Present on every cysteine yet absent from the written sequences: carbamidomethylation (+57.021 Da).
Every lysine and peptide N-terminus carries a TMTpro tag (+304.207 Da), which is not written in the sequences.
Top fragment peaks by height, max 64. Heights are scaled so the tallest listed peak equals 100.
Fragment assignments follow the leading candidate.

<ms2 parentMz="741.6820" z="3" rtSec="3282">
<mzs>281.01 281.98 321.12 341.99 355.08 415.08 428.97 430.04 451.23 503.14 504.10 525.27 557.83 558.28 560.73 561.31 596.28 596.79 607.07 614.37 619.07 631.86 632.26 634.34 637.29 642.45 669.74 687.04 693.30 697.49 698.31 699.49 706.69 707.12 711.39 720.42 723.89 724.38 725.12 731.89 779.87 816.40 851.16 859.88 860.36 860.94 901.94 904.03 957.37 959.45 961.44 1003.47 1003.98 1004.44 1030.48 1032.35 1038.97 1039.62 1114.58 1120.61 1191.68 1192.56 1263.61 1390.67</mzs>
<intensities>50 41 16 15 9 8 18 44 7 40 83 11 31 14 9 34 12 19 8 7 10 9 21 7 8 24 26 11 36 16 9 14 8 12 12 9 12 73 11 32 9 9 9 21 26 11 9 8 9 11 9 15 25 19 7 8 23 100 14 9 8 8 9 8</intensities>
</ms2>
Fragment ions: 503.14 = b2-H2O+; 596.79 = b10++; 614.37 = y13-H2O++; 632.26 = b11++; 634.34 = y6+; 687.04 = b12-H2O++; 851.16 = b15-H2O++; 860.36 = b15++; 961.44 = y9+; 1003.47 = b18++; 1032.35 = y10+; 1038.97 = b19++; 1120.61 = b9+; 1191.68 = b10+; 1390.67 = b12+
Peptide: ESAEADAAAAAQAQESEAAQ
Chance of being right: 90%
PTMs: only the fixed ones
Molecular formula: C83[13C]7H144N24[15N]2O39
Theoretical neutral mass: 2222.0260 Da
Share of listed intensity explained: 18%
Protein match: Phosphatidylinositol phosphate synthase (KY5_1311c, A0A291Q3P5)
Residues: 204-223
Species: Streptomyces formicae

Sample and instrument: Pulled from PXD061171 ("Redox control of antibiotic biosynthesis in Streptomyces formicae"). Derived from Streptomyces formicae. The sample: material: whole-cell biomass; medium: SFM agar; time: 5 days growth. Protease: trypsin. Fragmentation by CID; spectra measured on Orbitrap Eclipse. Fragments were measured at unit resolution, so match them within 0.5 m/z.